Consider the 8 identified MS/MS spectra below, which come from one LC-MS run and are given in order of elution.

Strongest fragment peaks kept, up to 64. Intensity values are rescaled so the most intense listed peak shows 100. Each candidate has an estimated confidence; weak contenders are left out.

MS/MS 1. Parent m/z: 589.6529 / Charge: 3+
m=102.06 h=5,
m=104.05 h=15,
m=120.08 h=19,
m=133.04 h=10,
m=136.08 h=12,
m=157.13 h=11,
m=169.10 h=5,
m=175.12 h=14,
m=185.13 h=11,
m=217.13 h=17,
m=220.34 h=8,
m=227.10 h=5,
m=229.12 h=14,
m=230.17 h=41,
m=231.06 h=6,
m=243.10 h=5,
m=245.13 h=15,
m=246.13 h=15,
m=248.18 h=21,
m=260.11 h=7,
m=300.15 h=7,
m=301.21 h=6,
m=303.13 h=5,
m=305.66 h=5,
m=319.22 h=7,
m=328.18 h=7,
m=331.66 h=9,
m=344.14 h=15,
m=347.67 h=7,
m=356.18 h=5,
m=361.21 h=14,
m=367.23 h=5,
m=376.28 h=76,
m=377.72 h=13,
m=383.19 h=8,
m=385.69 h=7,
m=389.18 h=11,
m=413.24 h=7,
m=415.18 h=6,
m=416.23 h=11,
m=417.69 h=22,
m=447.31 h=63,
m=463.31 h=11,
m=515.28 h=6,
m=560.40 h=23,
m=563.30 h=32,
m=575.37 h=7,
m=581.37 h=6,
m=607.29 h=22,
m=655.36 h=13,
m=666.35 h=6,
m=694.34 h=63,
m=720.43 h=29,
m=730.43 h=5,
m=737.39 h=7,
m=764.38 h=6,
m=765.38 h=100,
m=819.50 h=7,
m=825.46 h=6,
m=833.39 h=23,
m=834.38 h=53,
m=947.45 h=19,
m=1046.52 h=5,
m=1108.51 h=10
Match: [TMT6plex]-MPGM[Oxidation]DGLVC[Carbamidomethyl]IAK[TMT6plex] with an M+1 precursor - near certain
Share of listed intensity explained: 30%
Ion assignments: 104.05 -> Imm-M, 133.04 -> Imm-C(cam), 230.17 -> cleaved tag, 361.21 -> b1, 376.28 -> y1, 447.31 -> y2, 515.28 -> b3, 560.40 -> y3, 720.43 -> y4, 819.50 -> y5, 947.45 -> b7, 1046.52 -> b8

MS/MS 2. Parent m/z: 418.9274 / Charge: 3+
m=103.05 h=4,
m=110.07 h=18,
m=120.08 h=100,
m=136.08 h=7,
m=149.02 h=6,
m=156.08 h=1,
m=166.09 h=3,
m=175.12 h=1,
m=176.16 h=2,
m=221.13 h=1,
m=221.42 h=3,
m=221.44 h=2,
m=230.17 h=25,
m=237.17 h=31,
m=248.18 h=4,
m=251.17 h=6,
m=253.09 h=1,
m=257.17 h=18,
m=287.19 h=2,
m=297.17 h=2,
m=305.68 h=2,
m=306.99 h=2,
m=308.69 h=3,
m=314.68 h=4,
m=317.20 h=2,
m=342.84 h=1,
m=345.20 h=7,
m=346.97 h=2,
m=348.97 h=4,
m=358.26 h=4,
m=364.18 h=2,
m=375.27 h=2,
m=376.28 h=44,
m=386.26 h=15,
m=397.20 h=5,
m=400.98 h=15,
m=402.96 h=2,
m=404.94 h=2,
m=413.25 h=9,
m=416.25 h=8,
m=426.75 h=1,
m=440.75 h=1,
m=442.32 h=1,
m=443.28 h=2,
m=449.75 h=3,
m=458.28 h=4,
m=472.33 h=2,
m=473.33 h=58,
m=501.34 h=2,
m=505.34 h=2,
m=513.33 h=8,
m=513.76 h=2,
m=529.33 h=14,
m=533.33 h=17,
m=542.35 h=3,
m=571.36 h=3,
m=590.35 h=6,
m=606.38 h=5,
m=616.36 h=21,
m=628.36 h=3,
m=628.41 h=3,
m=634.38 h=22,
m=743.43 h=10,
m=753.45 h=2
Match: [TMT6plex]-GVFTFPK[TMT6plex] with an M+1 precursor - near certain
Share of listed intensity explained: 61%
Ion assignments: 120.08 -> Imm-F, 230.17 -> cleaved tag, 237.17 -> y2++, 287.19 -> b1, 358.26 -> a2, 376.28 -> y1, 386.26 -> b2, 473.33 -> y2, 505.34 -> a3, 533.33 -> b3, 606.38 -> a4, 616.36 -> b4-H2O, 634.38 -> b4

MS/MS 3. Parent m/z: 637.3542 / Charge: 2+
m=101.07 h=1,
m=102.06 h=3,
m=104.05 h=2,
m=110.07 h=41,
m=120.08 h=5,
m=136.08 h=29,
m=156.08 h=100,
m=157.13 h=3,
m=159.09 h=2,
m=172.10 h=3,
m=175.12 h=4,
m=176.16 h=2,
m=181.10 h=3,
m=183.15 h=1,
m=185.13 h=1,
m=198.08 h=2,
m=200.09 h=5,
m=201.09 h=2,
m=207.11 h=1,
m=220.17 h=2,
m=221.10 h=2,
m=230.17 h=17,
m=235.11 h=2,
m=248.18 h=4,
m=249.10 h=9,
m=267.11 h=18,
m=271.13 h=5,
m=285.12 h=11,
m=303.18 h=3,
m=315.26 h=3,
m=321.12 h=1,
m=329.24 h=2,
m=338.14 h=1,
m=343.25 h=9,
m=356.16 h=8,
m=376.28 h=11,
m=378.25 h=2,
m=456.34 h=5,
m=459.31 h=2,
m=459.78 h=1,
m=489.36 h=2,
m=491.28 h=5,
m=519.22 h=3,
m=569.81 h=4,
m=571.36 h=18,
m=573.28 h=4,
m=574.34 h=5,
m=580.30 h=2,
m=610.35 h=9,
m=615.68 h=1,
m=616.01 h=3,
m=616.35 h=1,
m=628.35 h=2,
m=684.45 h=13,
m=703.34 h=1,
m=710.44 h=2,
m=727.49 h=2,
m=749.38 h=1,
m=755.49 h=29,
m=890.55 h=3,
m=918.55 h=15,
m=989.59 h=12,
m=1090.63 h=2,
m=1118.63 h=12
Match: [TMT6plex]-LLDLAYAEH - near certain
Error: +1.7 ppm; Share of listed intensity explained: 76%
Ion assignments: 102.06 -> Imm-E, 110.07 -> Imm-H, 136.08 -> Imm-Y, 156.08 -> y1, 157.13 -> internal LA-CO, 185.13 -> internal LA, 201.09 -> internal AE, 207.11 -> internal AY-CO, 230.17 -> cleaved tag, 235.11 -> internal AY, 267.11 -> y2-H2O, 285.12 -> y2, 315.26 -> a1, 338.14 -> y3-H2O, 343.25 -> b1, 356.16 -> y3, 456.34 -> b2, 519.22 -> y4, 571.36 -> b3, 628.35 -> p-H2O++, 684.45 -> b4, 703.34 -> y6, 727.49 -> a5, 755.49 -> b5, 890.55 -> a6, 918.55 -> b6, 989.59 -> b7, 1090.63 -> a8, 1118.63 -> b8

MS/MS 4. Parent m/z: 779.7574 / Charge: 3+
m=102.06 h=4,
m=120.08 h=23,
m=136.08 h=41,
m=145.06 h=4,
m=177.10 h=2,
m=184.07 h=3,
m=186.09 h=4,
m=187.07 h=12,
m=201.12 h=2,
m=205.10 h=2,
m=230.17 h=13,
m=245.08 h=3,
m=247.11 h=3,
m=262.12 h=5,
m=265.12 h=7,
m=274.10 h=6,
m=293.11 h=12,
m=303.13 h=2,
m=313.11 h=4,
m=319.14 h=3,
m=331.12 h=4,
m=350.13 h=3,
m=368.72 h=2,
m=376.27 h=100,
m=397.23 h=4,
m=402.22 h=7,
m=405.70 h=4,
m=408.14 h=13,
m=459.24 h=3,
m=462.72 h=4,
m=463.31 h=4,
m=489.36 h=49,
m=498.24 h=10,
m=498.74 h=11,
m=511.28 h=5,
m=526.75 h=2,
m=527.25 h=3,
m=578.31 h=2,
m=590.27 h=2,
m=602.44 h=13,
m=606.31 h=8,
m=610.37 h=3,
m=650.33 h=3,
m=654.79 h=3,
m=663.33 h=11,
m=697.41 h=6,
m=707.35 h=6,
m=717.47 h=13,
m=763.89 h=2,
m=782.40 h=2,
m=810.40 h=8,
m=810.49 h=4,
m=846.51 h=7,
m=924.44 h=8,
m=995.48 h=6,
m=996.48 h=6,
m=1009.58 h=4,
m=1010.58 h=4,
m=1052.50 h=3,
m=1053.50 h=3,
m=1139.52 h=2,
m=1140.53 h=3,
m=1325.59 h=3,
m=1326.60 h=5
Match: [TMT6plex]-VNVGHGLDYDNILSFSK[TMT6plex] with an M+1 precursor - very likely
Share of listed intensity explained: 41%
Ion assignments: 120.08 -> Imm-F, 136.08 -> Imm-Y, 230.17 -> cleaved tag, 368.72 -> b5++, 376.27 -> y1, 397.23 -> b6++, 463.31 -> y2, 511.28 -> b8++, 610.37 -> y3, 650.33 -> b10++, 697.41 -> y4, 707.35 -> b11++, 763.89 -> b12++, 810.49 -> y5

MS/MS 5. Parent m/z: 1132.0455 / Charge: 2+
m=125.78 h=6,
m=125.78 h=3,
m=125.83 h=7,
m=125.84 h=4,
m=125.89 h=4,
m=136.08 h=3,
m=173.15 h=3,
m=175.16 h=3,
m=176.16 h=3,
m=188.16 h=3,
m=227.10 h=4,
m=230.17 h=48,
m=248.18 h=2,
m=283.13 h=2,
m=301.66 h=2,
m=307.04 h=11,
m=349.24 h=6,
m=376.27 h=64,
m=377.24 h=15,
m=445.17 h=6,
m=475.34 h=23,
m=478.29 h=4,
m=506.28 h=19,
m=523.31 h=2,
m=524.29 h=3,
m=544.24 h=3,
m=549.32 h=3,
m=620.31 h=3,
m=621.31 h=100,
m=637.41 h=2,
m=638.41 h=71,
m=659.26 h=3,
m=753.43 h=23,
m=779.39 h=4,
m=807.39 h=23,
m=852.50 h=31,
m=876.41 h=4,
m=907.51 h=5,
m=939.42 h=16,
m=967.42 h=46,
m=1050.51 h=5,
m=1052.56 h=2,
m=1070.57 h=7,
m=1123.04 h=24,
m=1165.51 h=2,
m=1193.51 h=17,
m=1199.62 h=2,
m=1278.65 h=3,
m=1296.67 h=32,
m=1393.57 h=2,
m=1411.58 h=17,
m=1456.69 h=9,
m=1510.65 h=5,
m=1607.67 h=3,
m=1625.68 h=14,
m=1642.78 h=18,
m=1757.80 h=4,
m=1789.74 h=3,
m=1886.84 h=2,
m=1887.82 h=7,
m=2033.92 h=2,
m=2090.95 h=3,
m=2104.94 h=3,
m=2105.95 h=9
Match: [TMT6plex]-FEDWC[Carbamidomethyl]PEW[Dioxidation]VDYVK[TMT6plex] - very likely
Error: +2.4 ppm; Share of listed intensity explained: 87%
Ion assignments: 136.08 -> Imm-Y, 227.10 -> internal PE, 230.17 -> cleaved tag, 349.24 -> a1, 376.27 -> y1, 377.24 -> b1, 445.17 -> internal PEW[Dioxidation], 475.34 -> y2, 478.29 -> a2, 506.28 -> b2, 544.24 -> internal PEW[Dioxidation]V, 621.31 -> b3, 638.41 -> y3, 659.26 -> internal PEW[Dioxidation]VD, 753.43 -> y4, 779.39 -> a4, 807.39 -> b4, 852.50 -> y5, 939.42 -> a5, 967.42 -> b5, 1052.56 -> y6-H2O, 1070.57 -> y6, 1123.04 -> p-H2O++, 1165.51 -> a7, 1193.51 -> b7, 1199.62 -> y7, 1278.65 -> y8-H2O, 1296.67 -> y8, 1393.57 -> b8-H2O, 1411.58 -> b8, 1456.69 -> y9, 1510.65 -> b9, 1607.67 -> b10-H2O, 1625.68 -> b10, 1642.78 -> y10, 1757.80 -> y11, 1886.84 -> y12, 1887.82 -> b12

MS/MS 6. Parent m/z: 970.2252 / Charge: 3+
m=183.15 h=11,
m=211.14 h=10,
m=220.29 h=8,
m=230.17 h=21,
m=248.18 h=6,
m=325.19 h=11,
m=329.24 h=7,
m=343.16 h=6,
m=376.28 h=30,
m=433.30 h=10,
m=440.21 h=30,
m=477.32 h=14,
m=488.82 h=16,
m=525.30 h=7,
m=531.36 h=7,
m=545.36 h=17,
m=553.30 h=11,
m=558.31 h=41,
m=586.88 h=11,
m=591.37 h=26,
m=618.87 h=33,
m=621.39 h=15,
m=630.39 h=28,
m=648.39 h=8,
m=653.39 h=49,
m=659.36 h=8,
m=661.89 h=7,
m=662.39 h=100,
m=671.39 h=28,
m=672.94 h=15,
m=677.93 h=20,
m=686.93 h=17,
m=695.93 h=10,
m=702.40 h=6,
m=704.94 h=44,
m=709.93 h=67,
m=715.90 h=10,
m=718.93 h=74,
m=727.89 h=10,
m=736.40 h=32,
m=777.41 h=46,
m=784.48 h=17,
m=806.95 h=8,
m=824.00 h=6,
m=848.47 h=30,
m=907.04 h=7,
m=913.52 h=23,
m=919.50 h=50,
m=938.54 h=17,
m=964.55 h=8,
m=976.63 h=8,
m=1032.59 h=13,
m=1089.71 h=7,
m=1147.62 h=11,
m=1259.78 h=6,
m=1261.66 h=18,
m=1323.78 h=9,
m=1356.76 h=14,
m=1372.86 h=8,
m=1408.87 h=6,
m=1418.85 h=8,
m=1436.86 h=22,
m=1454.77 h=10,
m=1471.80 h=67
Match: [TMT6plex]-K[TMT6plex]LFEIM[Oxidation]SIPLNDIAEQNTK[TMT6plex] with an M+1 precursor - near certain
Share of listed intensity explained: 67%
Ion assignments: 183.15 -> internal IP-CO, 211.14 -> internal IP, 230.17 -> cleaved tag, 325.19 -> internal PLN, 343.16 -> internal LND, 376.28 -> y1, 440.21 -> internal PLND, 477.32 -> y2, 488.82 -> b4++, 545.36 -> b5++, 553.30 -> internal PLNDI, 591.37 -> y3, 618.87 -> b6++, 653.39 -> b7-H2O++, 662.39 -> b7++, 702.40 -> y4-NH3, 709.93 -> b8-H2O++, 718.93 -> b8++, 727.89 -> y11-NH3++, 736.40 -> y11++, 824.00 -> b10++, 848.47 -> y5, 919.50 -> y6, 938.54 -> b12++, 976.63 -> b4, 1032.59 -> y7, 1089.71 -> b5, 1147.62 -> y8, 1259.78 -> b7-CH4SO, 1261.66 -> y9, 1323.78 -> b7, 1372.86 -> b8-CH4SO, 1408.87 -> a8, 1418.85 -> b8-H2O, 1436.86 -> b8, 1454.77 -> y11-NH3, 1471.80 -> y11

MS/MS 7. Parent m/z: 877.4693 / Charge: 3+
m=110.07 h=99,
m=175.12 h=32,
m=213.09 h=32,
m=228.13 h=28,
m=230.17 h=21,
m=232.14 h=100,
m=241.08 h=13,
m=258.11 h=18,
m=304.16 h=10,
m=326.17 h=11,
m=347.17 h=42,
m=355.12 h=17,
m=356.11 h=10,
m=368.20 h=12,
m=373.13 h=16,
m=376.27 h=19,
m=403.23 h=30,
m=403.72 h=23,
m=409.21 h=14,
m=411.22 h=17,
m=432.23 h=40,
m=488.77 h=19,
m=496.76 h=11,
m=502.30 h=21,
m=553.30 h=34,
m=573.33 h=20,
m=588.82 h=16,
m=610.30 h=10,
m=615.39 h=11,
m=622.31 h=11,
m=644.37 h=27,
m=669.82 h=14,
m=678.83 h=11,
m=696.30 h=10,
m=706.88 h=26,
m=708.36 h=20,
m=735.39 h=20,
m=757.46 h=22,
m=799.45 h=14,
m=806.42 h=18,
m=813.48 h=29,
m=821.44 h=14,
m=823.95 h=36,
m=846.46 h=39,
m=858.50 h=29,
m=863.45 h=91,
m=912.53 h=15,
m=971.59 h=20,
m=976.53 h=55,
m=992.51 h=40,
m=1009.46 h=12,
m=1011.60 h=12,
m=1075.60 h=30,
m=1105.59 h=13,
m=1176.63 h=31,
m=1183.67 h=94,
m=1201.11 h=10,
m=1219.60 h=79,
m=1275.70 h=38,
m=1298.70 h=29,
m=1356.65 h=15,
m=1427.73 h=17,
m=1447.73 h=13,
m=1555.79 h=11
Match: [TMT6plex]-M[Oxidation]GSTIAGLVQEDPDLTLAAVVER - very likely
Error: +0.9 ppm; Share of listed intensity explained: 41%
Ion assignments: 175.12 -> y1, 230.17 -> cleaved tag, 304.16 -> y2, 326.17 -> internal PDL, 355.12 -> internal QED-H2O, 373.13 -> internal QED, 403.23 -> y3, 502.30 -> y4, 573.33 -> y5, 622.31 -> b4, 644.37 -> y6, 735.39 -> b5, 757.46 -> y7, 799.45 -> b7-CH4SO, 806.42 -> b6, 858.50 -> y8, 863.45 -> b7, 912.53 -> b8-CH4SO, 971.59 -> y9, 976.53 -> b8, 1011.60 -> b9-CH4SO, 1075.60 -> b9, 1183.67 -> y11, 1298.70 -> y12, 1427.73 -> y13, 1447.73 -> b12, 1555.79 -> y14

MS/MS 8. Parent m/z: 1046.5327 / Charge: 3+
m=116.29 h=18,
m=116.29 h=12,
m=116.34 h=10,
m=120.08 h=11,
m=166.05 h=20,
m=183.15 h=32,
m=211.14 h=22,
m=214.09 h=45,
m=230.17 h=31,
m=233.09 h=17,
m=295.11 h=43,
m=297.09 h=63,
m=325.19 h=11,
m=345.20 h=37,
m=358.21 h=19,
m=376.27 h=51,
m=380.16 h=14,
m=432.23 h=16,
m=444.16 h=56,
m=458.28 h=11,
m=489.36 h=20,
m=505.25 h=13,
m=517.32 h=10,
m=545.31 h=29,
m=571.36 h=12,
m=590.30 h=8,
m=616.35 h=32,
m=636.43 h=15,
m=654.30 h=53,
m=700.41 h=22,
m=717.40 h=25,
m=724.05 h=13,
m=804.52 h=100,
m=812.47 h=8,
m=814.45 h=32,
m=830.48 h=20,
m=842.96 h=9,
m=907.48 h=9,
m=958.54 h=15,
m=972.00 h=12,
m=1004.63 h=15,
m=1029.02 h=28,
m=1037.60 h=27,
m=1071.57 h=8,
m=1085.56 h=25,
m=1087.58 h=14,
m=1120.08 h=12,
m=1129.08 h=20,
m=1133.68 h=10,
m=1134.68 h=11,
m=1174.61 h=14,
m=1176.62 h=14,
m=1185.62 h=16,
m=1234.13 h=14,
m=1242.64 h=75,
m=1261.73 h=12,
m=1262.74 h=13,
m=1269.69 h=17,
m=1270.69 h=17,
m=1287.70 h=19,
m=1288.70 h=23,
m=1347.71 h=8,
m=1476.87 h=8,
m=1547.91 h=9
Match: [TMT6plex]-DILENPETGEK[TMT6plex]EENISLNPIFMM[Oxidation] - very likely
Error: +1.6 ppm; Share of listed intensity explained: 49%
Ion assignments: 120.08 -> Imm-F, 166.05 -> y1, 230.17 -> cleaved tag, 233.09 -> y2-CH4SO, 297.09 -> y2, 325.19 -> internal LNP, 345.20 -> b1, 358.21 -> internal PIF, 380.16 -> y3-CH4SO, 444.16 -> y3, 458.28 -> b2, 571.36 -> b3, 590.30 -> y5-CH4SO, 616.35 -> internal EK[TMT6plex]E, 654.30 -> y5, 700.41 -> b4, 814.45 -> b5, 842.96 -> b11++, 907.48 -> b12++, 972.00 -> b13++, 1029.02 -> b14++, 1085.56 -> b15++, 1120.08 -> b16-H2O++, 1129.08 -> b16++, 1176.62 -> b17-H2O++, 1185.62 -> b17++, 1234.13 -> b18-NH3++, 1242.64 -> b18++, 1347.71 -> b20++

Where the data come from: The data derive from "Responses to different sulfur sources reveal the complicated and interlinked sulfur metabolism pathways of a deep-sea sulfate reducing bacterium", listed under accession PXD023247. The material is from Oceanidesulfovibrio marinus. Experimental condition: run type: fraction series; strain: CS1; material: cells. The proteins underwent trypsin digestion. Tandem mass spectra were obtained on Q Exactive Plus by means of HCD fragmentation.